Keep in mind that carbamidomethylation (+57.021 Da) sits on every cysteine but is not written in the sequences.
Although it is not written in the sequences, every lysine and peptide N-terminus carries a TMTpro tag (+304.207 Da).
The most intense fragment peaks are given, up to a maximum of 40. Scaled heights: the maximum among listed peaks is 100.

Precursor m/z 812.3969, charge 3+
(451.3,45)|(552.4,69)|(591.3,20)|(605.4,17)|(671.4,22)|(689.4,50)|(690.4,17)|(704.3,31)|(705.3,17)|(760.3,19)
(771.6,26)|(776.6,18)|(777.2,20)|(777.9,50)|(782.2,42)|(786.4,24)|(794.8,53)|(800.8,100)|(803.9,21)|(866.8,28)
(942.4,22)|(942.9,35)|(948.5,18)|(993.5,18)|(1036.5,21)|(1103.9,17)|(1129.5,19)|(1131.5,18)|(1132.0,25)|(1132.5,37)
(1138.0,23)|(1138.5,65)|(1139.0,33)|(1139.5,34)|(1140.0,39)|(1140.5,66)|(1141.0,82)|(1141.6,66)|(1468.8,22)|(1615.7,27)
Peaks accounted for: 451.3: y1 | 552.4: y2 | 689.4: y3 | 1036.5: y6 | 866.8: y12^2+ | 591.3: b3 | 704.3: b4 | 1615.7: b12 | 942.4: b14^2+ | 671.4: y3-H2O | 690.4: y3 13C | 705.3: b4 13C
Best candidate: ASQINGCGFCTDMHTK
Estimated confidence: 0.90
Mods: only the fixed ones
Chemical formula: C89[13C]14H165N25[15N]4O32S3
Error: +0.0 ppm
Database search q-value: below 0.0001
Neutral mass: 2434.169 Da

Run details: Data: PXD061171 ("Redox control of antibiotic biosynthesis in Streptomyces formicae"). Species sampled: Streptomyces formicae. Recorded for this sample: material: whole-cell biomass; medium: SFM agar; time: 5 days growth. The protease here was trypsin. Fragmentation: CID; instrument: Orbitrap Eclipse. Fragment masses are of low resolution, good to about 0.5 m/z.